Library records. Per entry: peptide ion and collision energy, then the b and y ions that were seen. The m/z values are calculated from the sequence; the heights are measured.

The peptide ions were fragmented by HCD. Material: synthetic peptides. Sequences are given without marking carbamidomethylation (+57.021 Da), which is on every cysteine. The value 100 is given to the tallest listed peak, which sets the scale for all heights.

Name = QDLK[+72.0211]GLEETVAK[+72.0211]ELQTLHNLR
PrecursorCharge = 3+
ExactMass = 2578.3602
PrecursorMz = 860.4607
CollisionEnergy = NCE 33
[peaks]
175.1190 ... 28 [y1]
244.0928 ... 64 [b2]
270.1561 ... 3 [y4²⁺]
288.2030 ... 13 [y2]
357.1768 ... 60 [b3]
402.2459 ... 39 [y3]
441.2512 ... 3 [y7²⁺]
497.7932 ... 8 [y8²⁺]
539.3049 ... 69 [y4]
557.2930 ... 10 [b4]
562.3146 ... 3 [y9²⁺]
614.3144 ... 6 [b5]
652.3889 ... 39 [y5]
662.3726 ... 12 [y10²⁺]
697.8912 ... 18 [y11²⁺]
727.3985 ... 3 [b6]
747.4254 ... 12 [y12²⁺]
753.4366 ... 65 [y6]
797.9492 ... 11 [y13²⁺]
862.4705 ... 10 [y14²⁺]
881.4952 ... 73 [y7]
926.9918 ... 15 [y15²⁺]
983.5338 ... 6 [y16²⁺]
985.4836 ... 5 [b8]
994.5792 ... 80 [y8]
1012.0446 ... 35 [y17²⁺]
1112.1027 ... 13 [y18²⁺]
1123.6218 ... 100 [y9]
1256.6368 ... 11 [b11]
1323.7379 ... 63 [y10]
1394.7750 ... 100 [y11]
1493.8435 ... 29 [y12]
1594.8911 ... 10 [y13]
1723.9337 ... 6 [y14]

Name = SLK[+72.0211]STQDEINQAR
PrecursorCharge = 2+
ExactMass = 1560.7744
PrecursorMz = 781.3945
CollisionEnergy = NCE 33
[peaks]
175.1190 ... 16 [y1]
201.1234 ... 8 [b2]
246.1561 ... 10 [y2]
374.2146 ... 8 [y3]
401.2395 ... 40 [b3]
488.2576 ... 21 [y4]
601.3416 ... 14 [y5]
681.3364 ... 2 [y11²⁺]
717.3777 ... 9 [b6]
730.3842 ... 28 [y6]
832.4047 ... 2 [b7]
845.4112 ... 34 [y7]
973.4697 ... 25 [y8]
1074.5175 ... 46 [y9]
1074.5314 ... 46 [b9]
1161.5494 ... 100 [y10]
1361.6655 ... 18 [y11]

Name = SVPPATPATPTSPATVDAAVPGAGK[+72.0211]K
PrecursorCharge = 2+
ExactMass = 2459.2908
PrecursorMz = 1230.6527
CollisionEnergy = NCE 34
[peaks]
147.1128 ... 1 [y1]
187.1077 ... 3 [b2]
284.1605 ... 3 [b3]
347.2289 ... 6 [y2]
404.2504 ... 8 [y3]
475.2875 ... 5 [y4]
532.3090 ... 3 [y5]
553.2980 ... 4 [b6]
629.3617 ... 100 [y6]
728.4301 ... 9 [y7]
799.4672 ... 3 [y8]
870.5043 ... 8 [y9]
954.5073 ... 2 [y20²⁺]
985.5313 ... 4 [y10]
1137.6024 ... 17 [y24²⁺]
1353.7373 ... 7 [y14]
1440.7693 ... 2 [y15]
1590.8010 ... 11 [b17]
1638.8698 ... 12 [y17]
1908.0073 ... 6 [y20]

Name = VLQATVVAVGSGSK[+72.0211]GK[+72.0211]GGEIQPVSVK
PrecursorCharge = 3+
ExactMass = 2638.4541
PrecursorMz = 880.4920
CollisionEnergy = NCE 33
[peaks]
147.1128 ... 28 [y1]
213.1598 ... 18 [b2]
246.1812 ... 18 [y2]
333.2133 ... 43 [y3]
341.2183 ... 26 [b3]
412.2554 ... 9 [b4]
513.3031 ... 10 [b5]
529.3344 ... 100 [y5]
612.3715 ... 16 [b6]
657.3930 ... 17 [y6]
711.4399 ... 8 [b7]
770.4771 ... 13 [y7]
782.4771 ... 8 [b8]
956.5411 ... 22 [y9]
1013.5626 ... 99 [y10]
1014.5522 ... 44 [y20²⁺]
1213.6787 ... 14 [y11]
1270.7002 ... 42 [y12]
1758.9232 ... 7 [y17]

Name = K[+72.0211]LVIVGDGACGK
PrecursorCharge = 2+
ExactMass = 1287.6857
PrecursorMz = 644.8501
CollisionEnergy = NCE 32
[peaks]
147.1128 ... 42 [y1]
204.1343 ... 7 [y2]
314.2074 ... 96 [b2]
332.6396 ... 1 [y7²⁺]
399.2420 ... 5 [b7²⁺]
413.2758 ... 100 [b3]
435.2020 ... 3 [y4]
438.7158 ... 4 [y9²⁺]
526.3599 ... 12 [b4]
625.4283 ... 5 [b5]
664.2719 ... 15 [y7]
925.5353 ... 1 [b9]
1088.5769 ... 1 [y11]

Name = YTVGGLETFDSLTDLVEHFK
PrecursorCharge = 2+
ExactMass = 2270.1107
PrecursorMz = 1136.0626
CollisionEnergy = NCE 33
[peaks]
147.1128 ... 10 [y1]
265.1183 ... 54 [b2]
294.1812 ... 40 [y2]
364.1867 ... 3 [b3]
421.2082 ... 8 [b4]
431.2401 ... 100 [y3]
478.2296 ... 7 [b5]
560.2827 ... 80 [y4]
659.3511 ... 43 [y5]
772.4352 ... 58 [y6]
887.4622 ... 25 [y7]
988.5098 ... 54 [y8]
1083.4993 ... 5 [b10]
1101.5939 ... 19 [y9]
1188.6259 ... 59 [y10]
1303.6528 ... 59 [y11]
1450.7213 ... 49 [y12]
1551.7689 ... 60 [y13]
1680.8115 ... 38 [y14]
1793.8956 ... 9 [y15]
1850.9171 ... 14 [y16]
1907.9385 ... 17 [y17]

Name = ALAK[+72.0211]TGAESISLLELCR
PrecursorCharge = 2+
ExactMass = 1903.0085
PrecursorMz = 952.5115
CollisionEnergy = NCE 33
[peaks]
175.1190 ... 65 [y1]
185.1284 ... 100 [b2]
256.1656 ... 44 [b3]
456.2816 ... 32 [b4]
557.3293 ... 10 [b5]
614.3508 ... 10 [b6]
685.3879 ... 10 [b7]
814.4305 ... 8 [b8]
824.9324 ... 9 [y14²⁺]
901.4625 ... 5 [b9]
1014.5466 ... 4 [b10]
1347.6937 ... 59 [y12]

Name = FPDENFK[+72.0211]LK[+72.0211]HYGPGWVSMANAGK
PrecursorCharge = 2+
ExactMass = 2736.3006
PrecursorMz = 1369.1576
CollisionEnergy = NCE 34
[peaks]
147.1128 ... 21 [y1]
204.1343 ... 48 [y2]
245.1284 ... 16 [b2]
275.1714 ... 57 [y3]
360.1554 ... 23 [b3]
389.2143 ... 69 [y4]
460.2514 ... 78 [y5]
489.1980 ... 24 [b4]
591.2919 ... 46 [y6]
603.2409 ... 53 [b5]
678.3239 ... 100 [y7]
750.3093 ... 23 [b6]
777.3923 ... 38 [y8]
887.9254 ... 9 [b14²⁺]
950.4254 ... 25 [b7]
963.4717 ... 15 [y9]
980.9650 ... 8 [b15²⁺]
1063.5095 ... 22 [b8]
1117.5459 ... 53 [y11]
1139.5355 ... 8 [b18²⁺]
1174.5674 ... 85 [y12]
1263.6256 ... 17 [b9]
1295.6234 ... 10 [y22²⁺]
1296.1049 ... 7 [b22²⁺]
1337.6307 ... 49 [y13]
1400.6844 ... 57 [b10]
1474.6896 ... 62 [y14]
1563.7478 ... 31 [b11]
1620.7693 ... 18 [b12]
1674.8057 ... 26 [y15]
1774.8435 ... 7 [b14]
1787.8898 ... 16 [y16]

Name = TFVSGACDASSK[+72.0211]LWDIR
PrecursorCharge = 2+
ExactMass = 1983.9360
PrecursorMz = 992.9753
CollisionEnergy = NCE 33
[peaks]
175.1190 ... 30 [y1]
249.1234 ... 79 [b2]
288.2030 ... 100 [y2]
348.1918 ... 19 [b3]
403.2299 ... 21 [y3]
435.2238 ... 4 [b4]
492.2453 ... 6 [b5]
563.2824 ... 3 [b6]
589.3093 ... 28 [y4]
702.3933 ... 22 [y5]
902.5094 ... 13 [y6]
989.5414 ... 32 [y7]
1076.5735 ... 41 [y8]
1147.6106 ... 40 [y9]
1262.6376 ... 40 [y10]
1550.7268 ... 17 [y13]

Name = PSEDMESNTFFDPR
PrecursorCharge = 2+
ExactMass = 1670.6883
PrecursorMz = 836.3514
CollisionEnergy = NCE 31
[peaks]
175.1190 ... 14 [y1]
185.0921 ... 7 [b2]
272.1717 ... 100 [y2]
314.1347 ... 2 [b3]
387.1987 ... 1 [y3]
429.1616 ... 8 [b4]
448.7167 ... 1 [y7²⁺]
534.2671 ... 2 [y4]
560.2021 ... 2 [b5]
681.3355 ... 2 [y5]
689.2447 ... 3 [b6]
776.2767 ... 1 [b7]
782.3832 ... 2 [y6]
787.8250 ... 1 [y13²⁺]
890.3196 ... 1 [b8]
896.4261 ... 2 [y7]
983.4581 ... 8 [y8]
991.3673 ... 1 [b9]
1112.5007 ... 4 [y9]
1243.5413 ... 2 [y10]
1285.5042 ... 1 [b11]
1358.5681 ... 1 [y11]
1400.5311 ... 4 [b12]
1487.6107 ... 2 [y12]
1497.5839 ... 1 [b13]
1574.6428 ... 2 [y13]

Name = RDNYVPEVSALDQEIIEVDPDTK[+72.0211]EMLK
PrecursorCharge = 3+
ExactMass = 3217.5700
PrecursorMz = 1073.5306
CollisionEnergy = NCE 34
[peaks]
147.1128 ... 8 [y1]
260.1969 ... 4 [y2]
272.1353 ... 2 [b2]
391.2374 ... 7 [y3]
437.7063 ... 3 [b7²⁺]
487.2405 ... 4 [b8²⁺]
517.2653 ... 4 [y8²⁺]
520.2800 ... 8 [y4]
530.7565 ... 2 [b9²⁺]
549.2416 ... 14 [b4]
648.3100 ... 100 [b5]
720.3961 ... 6 [y5]
745.3628 ... 4 [b6]
808.8812 ... 12 [b14²⁺]
821.4437 ... 15 [y6]
874.4053 ... 24 [b7]
936.4706 ... 4 [y7]
973.4738 ... 21 [b8]
1033.5234 ... 73 [y8]
1060.5059 ... 7 [b9]
1131.5430 ... 19 [b10]
1148.5504 ... 27 [y9]
1244.6270 ... 17 [b11]
1247.6188 ... 19 [y10]
1359.6539 ... 28 [b12]
1376.6614 ... 15 [y11]
1487.7125 ... 3 [b13]
1489.7455 ... 14 [y12]
1602.8295 ... 5 [y13]
1616.7551 ... 11 [b14]
1729.8391 ... 2 [b15]
1731.8721 ... 3 [y14]

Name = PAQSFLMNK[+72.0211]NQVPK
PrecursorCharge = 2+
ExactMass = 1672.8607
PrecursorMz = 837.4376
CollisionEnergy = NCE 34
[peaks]
147.1128 ... 27 [y1]
169.0972 ... 27 [b2]
244.1656 ... 100 [y2]
297.1557 ... 63 [b3]
343.2340 ... 10 [y3]
384.1878 ... 19 [b4]
471.2926 ... 4 [y4]
531.2562 ... 16 [b5]
585.3355 ... 11 [y5]
644.3402 ... 12 [b6]
666.3243 ... 6 [b11²⁺]
775.3807 ... 10 [b7]
785.4516 ... 6 [y6]
889.4236 ... 4 [b8]
899.4945 ... 30 [y7]
1030.5350 ... 36 [y8]
1089.5398 ... 10 [b9]
1143.6190 ... 27 [y9]
1290.6875 ... 14 [y10]
1331.6412 ... 5 [b11]
1377.7195 ... 25 [y11]
1505.7781 ... 5 [y12]
1576.8152 ... 5 [y13]